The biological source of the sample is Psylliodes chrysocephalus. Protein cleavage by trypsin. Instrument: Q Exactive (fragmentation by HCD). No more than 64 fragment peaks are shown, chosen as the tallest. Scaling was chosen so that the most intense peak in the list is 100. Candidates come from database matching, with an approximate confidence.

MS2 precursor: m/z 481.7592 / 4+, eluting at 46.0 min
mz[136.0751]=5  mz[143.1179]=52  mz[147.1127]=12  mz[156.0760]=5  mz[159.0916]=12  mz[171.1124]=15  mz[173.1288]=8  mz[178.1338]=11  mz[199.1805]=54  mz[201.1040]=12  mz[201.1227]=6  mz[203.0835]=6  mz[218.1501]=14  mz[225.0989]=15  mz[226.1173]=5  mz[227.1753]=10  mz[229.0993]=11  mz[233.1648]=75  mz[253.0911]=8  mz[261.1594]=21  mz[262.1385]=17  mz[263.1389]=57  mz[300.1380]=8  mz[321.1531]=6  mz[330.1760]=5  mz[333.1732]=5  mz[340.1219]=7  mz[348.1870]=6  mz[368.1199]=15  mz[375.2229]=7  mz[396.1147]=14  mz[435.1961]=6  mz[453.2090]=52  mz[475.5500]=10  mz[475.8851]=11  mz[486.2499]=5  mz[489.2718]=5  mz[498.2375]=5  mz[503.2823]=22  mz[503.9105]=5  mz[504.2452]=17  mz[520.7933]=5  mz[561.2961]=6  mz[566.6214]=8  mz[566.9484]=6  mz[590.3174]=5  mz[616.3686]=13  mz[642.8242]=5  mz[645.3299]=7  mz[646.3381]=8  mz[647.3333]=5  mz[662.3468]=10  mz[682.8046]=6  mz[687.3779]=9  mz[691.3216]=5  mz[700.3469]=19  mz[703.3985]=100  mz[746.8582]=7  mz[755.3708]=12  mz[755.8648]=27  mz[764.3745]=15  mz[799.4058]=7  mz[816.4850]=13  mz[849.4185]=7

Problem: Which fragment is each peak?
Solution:
y1	147.1127
y2	262.1385
y3	375.2229
y4	561.2961
y5	662.3468
y6	799.4058
y8 2+	520.7933
y10 2+	642.8242
y11 2+	700.3469
y12 2+	764.3745
y14 2+	849.4185
y14 3+	566.6214
b2	227.1753
y5-NH3	645.3299
y12-H2O 2+	755.3708
y12-NH3 2+	755.8648
a2	199.1805
internal EDKL	486.2499
imm W	159.0916

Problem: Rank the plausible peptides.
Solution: LIGLQDEDKLHTWIDK (almost certain, 99%)